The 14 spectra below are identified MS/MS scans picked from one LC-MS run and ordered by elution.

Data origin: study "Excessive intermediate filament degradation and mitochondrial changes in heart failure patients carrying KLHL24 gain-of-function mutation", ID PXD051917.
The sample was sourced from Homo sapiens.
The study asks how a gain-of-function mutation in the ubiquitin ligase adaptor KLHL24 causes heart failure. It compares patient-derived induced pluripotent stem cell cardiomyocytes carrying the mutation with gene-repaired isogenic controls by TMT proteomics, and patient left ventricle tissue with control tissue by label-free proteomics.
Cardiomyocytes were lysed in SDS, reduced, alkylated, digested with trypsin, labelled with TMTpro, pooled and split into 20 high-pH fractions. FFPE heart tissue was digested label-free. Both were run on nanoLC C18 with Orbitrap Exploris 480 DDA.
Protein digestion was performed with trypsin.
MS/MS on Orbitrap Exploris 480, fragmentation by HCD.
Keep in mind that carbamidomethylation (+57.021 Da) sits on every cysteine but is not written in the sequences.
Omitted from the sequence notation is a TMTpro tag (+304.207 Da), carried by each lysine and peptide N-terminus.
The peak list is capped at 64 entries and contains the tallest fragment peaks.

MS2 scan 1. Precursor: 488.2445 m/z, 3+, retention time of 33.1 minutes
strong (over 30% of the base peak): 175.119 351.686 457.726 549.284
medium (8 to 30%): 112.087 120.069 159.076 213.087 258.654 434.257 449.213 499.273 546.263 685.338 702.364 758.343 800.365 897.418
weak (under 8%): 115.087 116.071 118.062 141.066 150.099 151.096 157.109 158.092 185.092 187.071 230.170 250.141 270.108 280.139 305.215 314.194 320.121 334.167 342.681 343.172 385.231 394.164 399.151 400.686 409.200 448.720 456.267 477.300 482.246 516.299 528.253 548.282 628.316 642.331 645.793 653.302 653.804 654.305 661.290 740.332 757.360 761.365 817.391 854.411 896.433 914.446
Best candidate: EDPDGENARR
Match probability: 99%
Modifications: only the fixed ones
Share of listed intensity explained: 77%
Protein match: Myelin expression factor 2 (MYEF2, Q9P2K5)
Fragment matches: 351.686: y6(2+) | 457.726: y8(2+) | 549.284: b2 | 175.119: y1 | 685.338: y6-NH3 | 499.273: y4-NH3 | 112.087: immonium R-NH3 | 434.257: b1 | 258.654: y4(2+) | 897.418: y8-NH3 | 449.213: y8-NH3(2+) | 702.364: y6 | 213.087: internal DP | 159.076: internal GE-CO | 185.092: internal DP-CO | 187.071: internal GE | 914.446: y8 | 158.092: y1-NH3 | 761.365: b4 | 385.231: y3-NH3 | 448.720: y8-H2O(2+) | 516.299: y4 | 305.215: intact tag | 250.141: y4-NH3(2+) | 399.151: internal PDGE | 157.109: y1-H2O | 482.246: precursor-H2O(3+) | 409.200: y7(2+) | 314.194: y2-NH3 | 817.391: y7 | 343.172: y6-NH3(2+) | 270.108: internal PDG | 400.686: y7-NH3(2+) | 896.433: y8-H2O | 342.681: y6-H2O(2+)

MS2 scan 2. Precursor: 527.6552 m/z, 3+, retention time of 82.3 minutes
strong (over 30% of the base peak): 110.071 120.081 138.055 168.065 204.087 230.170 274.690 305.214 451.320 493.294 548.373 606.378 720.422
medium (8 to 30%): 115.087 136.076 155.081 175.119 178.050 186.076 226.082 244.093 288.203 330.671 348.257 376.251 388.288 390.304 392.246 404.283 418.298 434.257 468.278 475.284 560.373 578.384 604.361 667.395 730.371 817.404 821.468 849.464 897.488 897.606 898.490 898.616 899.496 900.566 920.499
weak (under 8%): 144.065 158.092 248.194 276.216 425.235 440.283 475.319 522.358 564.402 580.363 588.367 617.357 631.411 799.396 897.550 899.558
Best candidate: STINEALPK
Match probability: 99%
Modifications: only the fixed ones
Share of listed intensity explained: 39%
Protein match: RalBP1-associated Eps domain-containing protein 2 (REPS2, Q8NFH8)
Fragment matches: 548.373: y2 | 451.320: y1 | 305.214: intact tag | 720.422: b4 | 493.294: b2 | 606.378: b3 | 274.690: y2(2+) | 849.464: b5 | 392.246: b1 | 475.284: b2-H2O | 578.384: a3 | 920.499: b6 | 821.468: a5 | 588.367: b3-H2O

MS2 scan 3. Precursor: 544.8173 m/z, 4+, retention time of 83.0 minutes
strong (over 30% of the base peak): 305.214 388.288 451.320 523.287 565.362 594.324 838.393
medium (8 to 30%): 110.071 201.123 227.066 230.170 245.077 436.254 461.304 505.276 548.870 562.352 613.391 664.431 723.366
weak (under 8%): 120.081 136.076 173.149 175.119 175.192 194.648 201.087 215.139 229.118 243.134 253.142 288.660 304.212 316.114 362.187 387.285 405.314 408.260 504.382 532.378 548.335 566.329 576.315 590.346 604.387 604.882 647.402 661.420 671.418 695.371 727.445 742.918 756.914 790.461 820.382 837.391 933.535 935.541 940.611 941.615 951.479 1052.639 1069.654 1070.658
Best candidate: MSAEDIEKVNK
Match probability: 99%
Modifications: only the fixed ones
Share of listed intensity explained: 75%
Fragment matches: 838.393: b5 | 305.214: intact tag | 565.362: y2 | 594.324: b3 | 451.320: y1 | 523.287: b2 | 436.254: b1 | 562.352: internal EK | 723.366: b4 | 201.123: internal DI-CO | 664.431: y3 | 548.870: y4(2+) | 505.276: b2-H2O | 613.391: y5(2+) | 245.077: internal ED | 227.066: internal ED-H2O | 566.329: a3 | 548.335: y2-NH3 | 756.914: b8(2+) | 951.479: b6 | 201.087: internal AE | 820.382: b5-H2O | 695.371: a4 | 576.315: b3-H2O | 229.118: internal DI | 408.260: a1 | 316.114: internal AED | 243.134: internal IE | 604.882: y5-NH3(2+) | 215.139: internal IE-CO | 604.387: y5-H2O(2+) | 727.445: y7(2+) | 661.420: y6-NH3(2+) | 504.382: internal KV-CO | 647.402: y3-NH3 | 790.461: internal DIEK | 532.378: internal KV

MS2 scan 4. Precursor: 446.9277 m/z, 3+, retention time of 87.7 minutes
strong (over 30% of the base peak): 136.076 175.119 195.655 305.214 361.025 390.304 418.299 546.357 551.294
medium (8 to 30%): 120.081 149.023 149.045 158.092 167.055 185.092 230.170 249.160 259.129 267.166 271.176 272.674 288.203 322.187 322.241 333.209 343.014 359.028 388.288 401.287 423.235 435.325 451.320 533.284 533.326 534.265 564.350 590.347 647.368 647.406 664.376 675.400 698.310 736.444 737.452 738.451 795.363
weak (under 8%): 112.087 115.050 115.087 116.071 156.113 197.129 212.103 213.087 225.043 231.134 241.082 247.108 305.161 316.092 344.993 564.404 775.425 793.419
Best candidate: IDGGQYILR
Match probability: 99%
Modifications: only the fixed ones
Share of listed intensity explained: 42%
Protein match: Titin (TTN, Q8WZ42)
Fragment matches: 418.299: b1 | 175.119: y1 | 136.076: immonium Y | 305.214: intact tag | 390.304: a1 | 564.350: y4 | 288.203: y2 | 401.287: y3 | 533.326: b2 | 158.092: y1-NH3 | 271.176: y2-NH3 | 647.368: b4 | 590.347: b3 | 112.087: immonium R-NH3 | 775.425: b5
Probable co-eluting peptide: IQEIQTFR, charge 3, m/z 446.93; its peaks: 322.187: y2 | 423.235: y3 | 546.357: b2 | 551.294: y4 | 664.376: y5 | 675.400: b3 | 793.419: y6

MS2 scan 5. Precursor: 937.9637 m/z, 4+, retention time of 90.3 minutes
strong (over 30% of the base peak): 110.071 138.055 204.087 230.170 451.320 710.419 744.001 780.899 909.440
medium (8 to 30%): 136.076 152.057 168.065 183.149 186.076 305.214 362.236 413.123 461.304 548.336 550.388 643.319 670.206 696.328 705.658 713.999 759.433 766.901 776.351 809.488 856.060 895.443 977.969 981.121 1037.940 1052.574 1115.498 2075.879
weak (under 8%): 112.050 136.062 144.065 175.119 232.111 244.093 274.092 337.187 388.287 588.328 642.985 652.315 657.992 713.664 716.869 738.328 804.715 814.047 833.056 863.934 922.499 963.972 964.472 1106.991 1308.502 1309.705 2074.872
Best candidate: GVSPNYPRPCQPCHCDPIGSLNEVCVK
Match probability: 99%
Modifications: only the fixed ones
Share of listed intensity explained: 64%
Protein match: Laminin subunit alpha-2 (LAMA2, P24043)
Fragment matches: 744.001: b16(3+) | 710.419: y3 | 451.320: y1 | 110.071: immonium H | 909.440: b13(2+) | 780.899: b11(2+) | 1115.498: b16(2+) | 550.388: y2 | 809.488: y4 | 548.336: b3 | 977.969: b14(2+) | 1052.574: y6 | 136.076: immonium Y | 305.214: intact tag | 759.433: b5 | 461.304: b2 | 670.206: internal PCHCD | 776.351: b17(3+) | 413.123: internal HCD | 705.658: b15(3+) | 362.236: b1 | 1309.705: y9 | 716.869: b10(2+) | 814.047: b18(3+) | 244.093: internal NE | 922.499: b6 | 588.328: b8(2+) | 833.056: b19(3+) | 652.315: b14(3+) | 1106.991: b16-NH3(2+)

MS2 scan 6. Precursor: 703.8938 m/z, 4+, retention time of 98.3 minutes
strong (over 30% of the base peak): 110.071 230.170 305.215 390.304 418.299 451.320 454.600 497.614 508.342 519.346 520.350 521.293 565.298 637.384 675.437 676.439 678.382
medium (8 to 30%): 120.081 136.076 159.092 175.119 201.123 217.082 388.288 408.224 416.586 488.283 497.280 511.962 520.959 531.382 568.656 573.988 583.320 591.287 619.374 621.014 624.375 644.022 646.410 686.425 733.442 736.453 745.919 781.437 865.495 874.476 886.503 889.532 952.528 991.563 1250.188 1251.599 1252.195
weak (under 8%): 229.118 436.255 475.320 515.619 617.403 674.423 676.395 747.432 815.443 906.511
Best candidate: MEIHKNEAWLSEVEGK
Match probability: 99%
Modifications: only the fixed ones
Share of listed intensity explained: 52%
Protein match: Formin-binding protein 1-like (FNBP1L, Q5T0N5)
Fragment matches: 521.293: b8(3+) | 497.614: b7(3+) | 508.342: y2 | 637.384: y3 | 110.071: immonium H | 305.215: intact tag | 451.320: y1 | 565.298: b2 | 678.382: b3 | 454.600: b6(3+) | 736.453: y4 | 159.092: immonium W | 781.437: b8(2+) | 745.919: b7(2+) | 952.528: y6 | 583.320: b9(3+) | 619.374: y3-H2O | 408.224: b4(2+) | 416.586: b5(3+) | 624.375: b5(2+) | 201.123: internal LS | 621.014: b10(3+) | 217.082: internal SE | 874.476: b9(2+) | 865.495: y5 | 815.443: b4 | 229.118: internal EV | 676.395: internal KNE | 436.255: b1 | 747.432: internal KNEA

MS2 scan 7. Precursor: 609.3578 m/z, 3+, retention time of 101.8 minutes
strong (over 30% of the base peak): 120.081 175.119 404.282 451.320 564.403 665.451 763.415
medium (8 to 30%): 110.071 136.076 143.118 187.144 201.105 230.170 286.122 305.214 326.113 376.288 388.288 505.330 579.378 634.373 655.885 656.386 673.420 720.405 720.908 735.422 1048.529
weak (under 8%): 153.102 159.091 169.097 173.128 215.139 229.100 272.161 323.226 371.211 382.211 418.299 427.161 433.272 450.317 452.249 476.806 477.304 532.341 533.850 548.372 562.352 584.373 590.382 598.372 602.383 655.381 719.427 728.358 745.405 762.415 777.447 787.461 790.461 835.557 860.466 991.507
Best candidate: VTEEPMGITLK
Match probability: 99%
Modifications: only the fixed ones
Share of listed intensity explained: 55%
Protein match: 55 kDa erythrocyte membrane protein (MPP1, Q00013)
Fragment matches: 451.320: y1 | 763.415: b4 | 404.282: b1 | 665.451: y3 | 564.403: y2 | 634.373: b3 | 305.214: intact tag | 286.122: internal PMG | 1048.529: b7 | 187.144: internal IT-CO | 505.330: b2 | 735.422: a4 | 376.288: a1 | 201.105: internal PM-CO | 991.507: b6 | 215.139: internal IT | 229.100: internal PM | 745.405: b4-H2O | 835.557: y5 | 272.161: internal GIT | 860.466: b5

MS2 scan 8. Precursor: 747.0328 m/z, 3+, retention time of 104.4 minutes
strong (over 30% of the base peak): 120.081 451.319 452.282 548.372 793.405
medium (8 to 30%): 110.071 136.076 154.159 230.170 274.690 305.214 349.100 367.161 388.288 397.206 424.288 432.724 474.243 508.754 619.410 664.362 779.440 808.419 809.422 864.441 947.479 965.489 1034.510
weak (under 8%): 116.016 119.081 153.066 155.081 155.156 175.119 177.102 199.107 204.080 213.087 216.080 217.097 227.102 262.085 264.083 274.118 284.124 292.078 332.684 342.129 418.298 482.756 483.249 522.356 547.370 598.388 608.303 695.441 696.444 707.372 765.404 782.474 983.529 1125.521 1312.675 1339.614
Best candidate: FPDEATCMGFCAPK
Match probability: 99%
Modifications: only the fixed ones
Share of listed intensity explained: 59%
Protein match: Tissue factor pathway inhibitor 2 (TFPI2, P48307)
Fragment matches: 548.372: y2 | 452.282: b1 | 451.319: y1 | 793.405: b4 | 120.081: immonium F | 664.362: b3 | 864.441: b5 | 619.410: y3 | 947.479: b6-H2O | 305.214: intact tag | 274.690: y2(2+) | 965.489: b6 | 349.100: internal CMG | 424.288: a1 | 779.440: y4 | 1125.521: b7 | 342.129: internal PDE | 213.087: internal PD | 292.078: internal CM | 983.529: y6 | 262.085: internal TC | 264.083: internal CM-CO
Probable co-eluting peptide: MGDVTPEGTYVSPFK, charge 3, m/z 746.06; its peaks: 598.388: y2 | 608.303: b3 | 695.441: y3 | 707.372: b4 | 782.474: y4 | 808.419: b5 | 1034.510: b7

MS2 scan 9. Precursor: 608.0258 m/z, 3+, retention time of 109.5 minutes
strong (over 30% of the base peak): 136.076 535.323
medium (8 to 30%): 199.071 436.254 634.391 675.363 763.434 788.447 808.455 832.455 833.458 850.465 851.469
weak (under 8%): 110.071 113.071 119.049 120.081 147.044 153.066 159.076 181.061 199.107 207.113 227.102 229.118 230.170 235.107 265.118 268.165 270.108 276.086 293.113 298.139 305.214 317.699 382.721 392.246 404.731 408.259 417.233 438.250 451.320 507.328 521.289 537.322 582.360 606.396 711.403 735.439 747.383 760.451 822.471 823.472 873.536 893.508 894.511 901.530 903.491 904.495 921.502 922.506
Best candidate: SEPGLLIPEMK
Match probability: 90%
Modifications: only the fixed ones
Share of listed intensity explained: 16%
Protein match: Pleckstrin homology domain-containing family M member 2 (PLEKHM2, Q8IWE5)
Fragment matches: 788.447: b5 | 675.363: b4 | 808.455: y4 | 582.360: y2 | 521.289: b2 | 451.320: y1 | 901.530: b6 | 760.451: a5 | 305.214: intact tag | 711.403: y3 | 404.731: y4(2+) | 392.246: b1 | 873.536: a6

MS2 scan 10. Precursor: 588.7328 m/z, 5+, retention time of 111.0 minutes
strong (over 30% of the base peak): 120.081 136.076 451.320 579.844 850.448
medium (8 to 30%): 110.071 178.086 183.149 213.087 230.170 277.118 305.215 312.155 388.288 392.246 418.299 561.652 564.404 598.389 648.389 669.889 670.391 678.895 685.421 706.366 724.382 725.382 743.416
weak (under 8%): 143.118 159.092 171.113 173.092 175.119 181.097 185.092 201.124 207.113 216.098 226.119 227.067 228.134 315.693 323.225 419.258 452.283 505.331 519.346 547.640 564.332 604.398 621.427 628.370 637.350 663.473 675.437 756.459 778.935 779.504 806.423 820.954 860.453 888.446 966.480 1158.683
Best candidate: RLAPITSDPTEATAVGAVEASFK
Match probability: 90%
Modifications: only the fixed ones
Share of listed intensity explained: 41%
Protein match: Pyruvate kinase PKM (PKM, P14618)
Fragment matches: 451.320: y1 | 120.081: immonium F | 579.844: b8(2+) | 305.215: intact tag | 743.416: b11(2+) | 598.389: y2 | 670.391: b10-H2O(2+)+i | 669.889: b10-H2O(2+) | 678.895: b10(2+) | 685.421: y3 | 323.225: b3(2+) | 628.370: b9(2+) | 1158.683: b8 | 228.134: internal AVG | 756.459: y4 | 778.935: b12(2+)

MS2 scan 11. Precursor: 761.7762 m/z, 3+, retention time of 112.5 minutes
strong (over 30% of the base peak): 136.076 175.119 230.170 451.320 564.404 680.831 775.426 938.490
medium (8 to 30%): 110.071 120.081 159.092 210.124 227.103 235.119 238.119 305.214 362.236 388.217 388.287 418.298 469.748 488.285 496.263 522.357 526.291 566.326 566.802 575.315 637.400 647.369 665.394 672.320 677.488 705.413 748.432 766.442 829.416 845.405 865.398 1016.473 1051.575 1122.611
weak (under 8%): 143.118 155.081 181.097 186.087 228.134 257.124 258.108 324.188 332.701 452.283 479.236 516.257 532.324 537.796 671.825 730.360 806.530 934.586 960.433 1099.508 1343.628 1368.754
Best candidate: INDQYIAVQGAELIK
Match probability: 99%
Modifications: only the fixed ones
Share of listed intensity explained: 37%
Protein match: Transmembrane protein 168 (TMEM168, Q9H0V1)
Fragment matches: 136.076: immonium Y | 451.320: y1 | 775.426: b4 | 938.490: b5 | 564.404: y2 | 305.214: intact tag | 418.298: b1 | 1122.611: b7 | 647.369: b3 | 677.488: y3 | 1051.575: b6 | 934.586: y6 | 257.124: internal QGA | 806.530: y4 | 258.108: internal GAE

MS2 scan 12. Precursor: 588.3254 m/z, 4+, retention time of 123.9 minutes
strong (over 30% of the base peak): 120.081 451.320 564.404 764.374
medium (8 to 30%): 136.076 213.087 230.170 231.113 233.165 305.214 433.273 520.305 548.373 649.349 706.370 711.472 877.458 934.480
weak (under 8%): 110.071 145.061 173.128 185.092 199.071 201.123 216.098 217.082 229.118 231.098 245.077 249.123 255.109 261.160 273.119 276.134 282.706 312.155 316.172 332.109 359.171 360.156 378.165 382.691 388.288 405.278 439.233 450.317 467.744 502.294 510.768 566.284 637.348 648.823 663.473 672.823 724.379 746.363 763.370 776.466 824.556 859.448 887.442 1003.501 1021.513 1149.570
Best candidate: QSEDLGSQFTEIFIK
Match probability: 99%
Modifications: only the fixed ones
Share of listed intensity explained: 79%
Protein match: General vesicular transport factor p115 (USO1, O60763)
Fragment matches: 451.320: y1 | 120.081: immonium F | 764.374: b4 | 564.404: y2 | 433.273: b1 | 711.472: y3 | 877.458: b5 | 213.087: internal TE-H2O | 520.305: b2 | 305.214: intact tag | 233.165: internal IF-CO | 934.480: b6 | 649.349: b3 | 231.113: internal FT-H2O | 502.294: b2-H2O | 216.098: internal SQ | 201.123: internal DL-CO | 231.098: internal TE | 360.156: internal FTE-H2O | 1021.513: b7 | 255.109: internal GSQ-H2O | 824.556: y4 | 746.363: b4-H2O | 217.082: internal SE | 332.109: internal SED | 1003.501: b7-H2O | 199.071: internal SE-H2O | 1149.570: b8 | 859.448: b5-H2O | 245.077: internal ED | 249.123: internal FT | 273.119: internal GSQ | 405.278: a1 | 261.160: internal IF | 145.061: internal GS | 276.134: internal QF | 229.118: internal DL | 378.165: internal FTE | 282.706: y2(2+)

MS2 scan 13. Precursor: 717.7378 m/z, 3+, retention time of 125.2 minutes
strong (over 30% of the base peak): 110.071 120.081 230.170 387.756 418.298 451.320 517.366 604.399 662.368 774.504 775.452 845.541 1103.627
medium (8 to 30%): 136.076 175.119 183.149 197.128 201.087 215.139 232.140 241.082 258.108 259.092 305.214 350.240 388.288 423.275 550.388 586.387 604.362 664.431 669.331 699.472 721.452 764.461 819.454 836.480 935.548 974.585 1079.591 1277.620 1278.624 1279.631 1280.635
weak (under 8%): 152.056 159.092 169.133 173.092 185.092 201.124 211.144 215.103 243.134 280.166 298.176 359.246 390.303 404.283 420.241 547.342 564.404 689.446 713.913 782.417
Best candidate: DLELPLSPSLLGGPGPER
Match probability: 90%
Modifications: only the fixed ones
Share of listed intensity explained: 13%
Protein match: ETS domain-containing protein Elk-1 (ELK1, P19419)
Fragment matches: 662.368: b3 | 775.452: b4 | 305.214: intact tag | 175.119: y1 | 669.331: y7 | 1079.591: y11 | 420.241: b1 | 782.417: y8

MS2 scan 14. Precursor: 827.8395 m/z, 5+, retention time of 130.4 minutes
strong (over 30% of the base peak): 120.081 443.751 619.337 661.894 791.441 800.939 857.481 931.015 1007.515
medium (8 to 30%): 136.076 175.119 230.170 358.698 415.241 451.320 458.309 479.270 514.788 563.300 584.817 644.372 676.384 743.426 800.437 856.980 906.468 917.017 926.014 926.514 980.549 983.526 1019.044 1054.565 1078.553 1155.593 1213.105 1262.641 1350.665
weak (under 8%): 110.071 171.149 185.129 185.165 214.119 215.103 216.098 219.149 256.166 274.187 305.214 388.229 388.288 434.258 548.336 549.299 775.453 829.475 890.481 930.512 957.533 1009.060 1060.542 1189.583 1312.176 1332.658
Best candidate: AENPLGAASAAAALVVDSDAADTASRPGTSTAALLAHLQR
Match probability: 90%
Modifications: only the fixed ones
Share of listed intensity explained: 23%
Protein match: Obscurin (OBSCN, Q5VST9)
Fragment matches: 619.337: b3 | 1262.641: y25(2+) | 1213.105: y24(2+) | 479.270: y14(3+) | 175.119: y1 | 926.514: y18(2+)+i | 1155.593: y23(2+) | 926.014: y18(2+) | 1054.565: y21(2+) | 983.526: y19(2+) | 1019.044: y20(2+) | 110.071: immonium H | 1312.176: y26(2+) | 305.214: intact tag | 829.475: b5 | 256.166: internal AAL | 214.119: internal AAA | 957.533: b7